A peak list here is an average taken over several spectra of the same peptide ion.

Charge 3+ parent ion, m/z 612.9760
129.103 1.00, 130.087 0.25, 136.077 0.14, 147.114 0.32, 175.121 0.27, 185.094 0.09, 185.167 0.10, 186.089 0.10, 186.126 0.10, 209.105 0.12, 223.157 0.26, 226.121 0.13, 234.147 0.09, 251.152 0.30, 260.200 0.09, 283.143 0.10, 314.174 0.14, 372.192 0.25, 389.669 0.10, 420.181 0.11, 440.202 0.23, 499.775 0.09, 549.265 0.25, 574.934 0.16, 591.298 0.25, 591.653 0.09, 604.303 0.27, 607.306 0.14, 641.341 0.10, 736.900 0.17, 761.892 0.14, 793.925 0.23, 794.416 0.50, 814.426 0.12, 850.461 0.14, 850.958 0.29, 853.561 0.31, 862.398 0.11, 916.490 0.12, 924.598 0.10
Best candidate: KGMVNNKFNYFIM[Oxidation]SK (prob. 0.80); else KGM[Oxidation]VNNKFNYFIMSK (prob. 0.05)
Protein: Phosphoribosylaminoimidazole-succinocarboxamide synthase (purC, P0A7D7)
Protein's organism: Escherichia coli
Explained peaks for the first candidate:
| m/z | ion |
|---|---|
| 129.103 | y1-H2O |
| 147.114 | y1 |
| 130.087 | y1-NH3 |
| 136.077 | Imm-Y |
| 607.306 | p-NH3³⁺ |
| 186.126 | b2 |
| 641.341 | y5 |
| 234.147 | y2 |

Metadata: Sample organism: Escherichia coli. Peptides were fragmented with HCD.